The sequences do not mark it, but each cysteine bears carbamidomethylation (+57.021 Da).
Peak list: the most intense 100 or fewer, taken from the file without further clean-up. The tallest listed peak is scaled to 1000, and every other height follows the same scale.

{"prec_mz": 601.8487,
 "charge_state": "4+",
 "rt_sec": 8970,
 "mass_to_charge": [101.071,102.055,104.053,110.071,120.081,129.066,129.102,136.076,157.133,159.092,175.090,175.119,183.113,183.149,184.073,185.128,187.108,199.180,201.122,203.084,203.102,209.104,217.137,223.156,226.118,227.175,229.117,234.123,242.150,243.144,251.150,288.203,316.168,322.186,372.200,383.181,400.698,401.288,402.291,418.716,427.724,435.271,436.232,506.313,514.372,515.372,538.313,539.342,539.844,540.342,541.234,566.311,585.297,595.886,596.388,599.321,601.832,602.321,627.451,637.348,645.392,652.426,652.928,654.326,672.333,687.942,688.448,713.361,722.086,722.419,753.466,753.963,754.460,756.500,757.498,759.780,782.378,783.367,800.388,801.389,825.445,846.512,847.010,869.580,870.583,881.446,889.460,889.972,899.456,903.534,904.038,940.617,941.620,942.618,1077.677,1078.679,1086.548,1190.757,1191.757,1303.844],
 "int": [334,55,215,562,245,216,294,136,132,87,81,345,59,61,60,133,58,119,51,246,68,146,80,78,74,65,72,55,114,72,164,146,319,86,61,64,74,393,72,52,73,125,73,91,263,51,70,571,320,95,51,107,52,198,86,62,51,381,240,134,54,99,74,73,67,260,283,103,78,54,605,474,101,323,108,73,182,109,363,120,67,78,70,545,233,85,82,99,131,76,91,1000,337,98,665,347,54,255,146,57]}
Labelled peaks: {"175.119": "y1 +R", "288.203": "y2 +I", "401.288": "y3 +L", "514.372": "y4 +L", "627.451": "y5 +L", "756.500": "y6 +E", "869.580": "y7 +L", "940.617": "y8 +A", "1077.677": "y9 +H", "539.342": "y9^2+", "1190.757": "y10 +L", "595.886": "y10^2+", "1303.844": "y11 +I", "652.426": "y11^2+", "687.942": "y12^2+ +A", "753.466": "y13^2+ +M", "846.512": "y15^2+ +SV", "903.534": "y16^2+ +N", "645.392": "y17^3+ +K", "129.066": "b2 +GA", "242.150": "b3 +L", "713.361": "b7", "800.388": "b8 +S", "400.698": "b8^2+", "899.456": "b9 +V", "889.460": "b17^2+", "782.378": "b8-H2O", "783.367": "b8-NH3", "881.446": "b9-H2O", "101.071": "a2", "157.133": "internal AL-CO", "175.090": "internal MA-CO", "185.128": "internal AL", "187.108": "internal SV", "199.180": "internal IL-CO", "201.122": "internal LD-CO", "203.084": "internal MA", "209.104": "internal HA", "223.156": "internal LH-CO", "227.175": "internal IL", "229.117": "internal LD", "243.144": "internal NK", "251.150": "internal LH", "316.168": "internal MAI", "322.186": "internal LHA", "435.271": "internal AILH", "102.055": "imm(E)", "104.053": "imm(M)", "110.071": "imm(H)", "402.291": "y3 isotope", "515.372": "y4 isotope", "539.844": "y9^2+ isotope", "540.342": "y9^2+ 2nd isotope", "596.388": "y10^2+ isotope", "652.928": "y11^2+ isotope", "688.448": "y12^2+ isotope", "753.963": "y13^2+ isotope", "754.460": "y13^2+ 2nd isotope", "757.498": "y6 isotope", "801.389": "b8 isotope", "847.010": "y15^2+ isotope", "870.583": "y7 isotope", "904.038": "y16^2+ isotope", "941.620": "y8 isotope", "942.618": "y8 2nd isotope", "1078.679": "y9 isotope", "1191.757": "y10 isotope"}
ID: GALDNKNSVMAILHALELLLIR
How sure: 0.99
Also possible: none close
Precursor mass error: -0.6 ppm | Bonds covered: 19 of 21 | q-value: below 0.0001 | Organism: Mus musculus

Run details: Source organism: Mus musculus. Sample details: genotype: wild type; material: kidney; extract: integral membrane fraction (carbonate-extracted); time: adult. Proteins were subjected to digestion with trypsin.